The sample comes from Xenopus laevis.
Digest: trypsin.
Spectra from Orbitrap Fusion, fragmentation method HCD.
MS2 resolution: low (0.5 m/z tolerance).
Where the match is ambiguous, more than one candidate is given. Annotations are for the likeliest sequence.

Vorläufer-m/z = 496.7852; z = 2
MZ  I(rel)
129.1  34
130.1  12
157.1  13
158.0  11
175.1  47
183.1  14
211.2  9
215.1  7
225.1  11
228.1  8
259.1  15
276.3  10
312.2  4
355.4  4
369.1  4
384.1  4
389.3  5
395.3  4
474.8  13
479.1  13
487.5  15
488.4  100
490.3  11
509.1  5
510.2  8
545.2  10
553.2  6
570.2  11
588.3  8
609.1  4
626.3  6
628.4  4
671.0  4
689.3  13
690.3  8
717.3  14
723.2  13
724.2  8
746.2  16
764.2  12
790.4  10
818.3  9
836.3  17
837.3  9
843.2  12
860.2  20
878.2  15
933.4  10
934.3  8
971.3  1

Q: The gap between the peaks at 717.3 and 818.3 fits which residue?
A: The gap is 101.0, which matches threonine (T), residue mass 101.0.

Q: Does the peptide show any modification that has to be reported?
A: No reportable modification.

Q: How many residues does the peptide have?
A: 8 residues.

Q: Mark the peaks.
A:
- 129.1: a1+
- 157.1: y1-H2O+
- 175.1: y1+
- 259.1: y2-NH3+
- 384.1: b3+
- 487.5: prec-H2O++
- 510.2: y4+
- 553.2: b5-NH3+
- 570.2: b5+
- 609.1: y5+
- 689.3: a6+
- 717.3: b6+
- 723.2: y6+
- 790.4: a7+
- 818.3: b7+
- 836.3: y7+
- 837.3: y7+ isotope

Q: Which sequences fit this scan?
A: RINVSFTR (confident, 99%)

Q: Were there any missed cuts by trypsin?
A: n = 1; after R1.